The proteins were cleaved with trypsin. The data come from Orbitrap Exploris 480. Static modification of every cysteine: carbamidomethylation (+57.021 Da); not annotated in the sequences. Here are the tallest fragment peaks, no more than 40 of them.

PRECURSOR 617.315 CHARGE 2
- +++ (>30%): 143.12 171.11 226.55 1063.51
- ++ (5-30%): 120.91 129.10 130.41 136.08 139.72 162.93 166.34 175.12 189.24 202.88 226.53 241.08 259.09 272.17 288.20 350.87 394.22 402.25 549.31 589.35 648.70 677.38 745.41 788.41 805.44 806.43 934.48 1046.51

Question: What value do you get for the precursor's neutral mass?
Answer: 1232.615 Da, where the mass equals 2 times (m/z − 1.00728).

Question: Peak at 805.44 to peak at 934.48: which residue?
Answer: The gap comes to 129.04. The residue that fits is glutamate (E), residue mass 129.04.

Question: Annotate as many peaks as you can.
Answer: 175.12 y1, 288.20 y2, 402.25 y3, 549.31 y4, 677.38 y5, 805.44 y6, 934.48 y7, 1063.51 y8, 171.11 b2, 788.41 y6-NH3, 143.12 a2, 241.08 internal EE-H2O, 259.09 internal EE

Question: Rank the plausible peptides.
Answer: AVEEQQFNLR
Probability correct: 99%
Alternatives: none found

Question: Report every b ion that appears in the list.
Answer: b2.

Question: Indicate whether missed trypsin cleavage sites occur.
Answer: No missed cleavages.

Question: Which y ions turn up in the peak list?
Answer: y1, y2, y3, y4, y5, y6, y7 and y8.

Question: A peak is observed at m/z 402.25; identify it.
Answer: The peak at m/z 402.25 is assigned to y3, which represents the last 3 residues (NLR), charge 1+.